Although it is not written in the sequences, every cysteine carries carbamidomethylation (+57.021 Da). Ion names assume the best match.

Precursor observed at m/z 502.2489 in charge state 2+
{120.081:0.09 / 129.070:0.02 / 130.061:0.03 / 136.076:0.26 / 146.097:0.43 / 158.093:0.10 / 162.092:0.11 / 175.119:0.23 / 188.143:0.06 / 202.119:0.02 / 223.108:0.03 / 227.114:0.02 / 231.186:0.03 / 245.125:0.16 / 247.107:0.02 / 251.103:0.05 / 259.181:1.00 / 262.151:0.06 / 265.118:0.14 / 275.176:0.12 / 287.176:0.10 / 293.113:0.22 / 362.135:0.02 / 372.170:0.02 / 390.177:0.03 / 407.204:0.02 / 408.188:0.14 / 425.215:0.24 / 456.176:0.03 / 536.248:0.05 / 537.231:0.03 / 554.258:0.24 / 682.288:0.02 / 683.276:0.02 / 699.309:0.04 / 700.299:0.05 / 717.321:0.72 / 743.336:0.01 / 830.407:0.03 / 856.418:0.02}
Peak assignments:
ion	m/z
y1	175.119
y2	262.151
y3	425.215
y4	554.258
y5	717.321
y6	830.407
b2	287.176
y1-17	158.093
y2-17	245.125
y3-18	407.204
y3-17	408.188
y4-18	536.248
y4-17	537.231
y5-18	699.309
y5-17	700.299
a1	146.097
a2	259.181
internal-YS-28	223.108
internal-YS	251.103
internal-YE-28	265.118
internal-YE	293.113
internal-YEY	456.176
F immonium	120.081
Y immonium	136.076
Candidate: (+26.02)-FLYEYSR, 85%
Calculated monoisotopic mass: 1002.4811 Da | Share of listed intensity explained: 88% | Species: Bos taurus

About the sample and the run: For digestion, trypsin was used. Fragmentation was carried out by HCD, with Q Exactive as the instrument.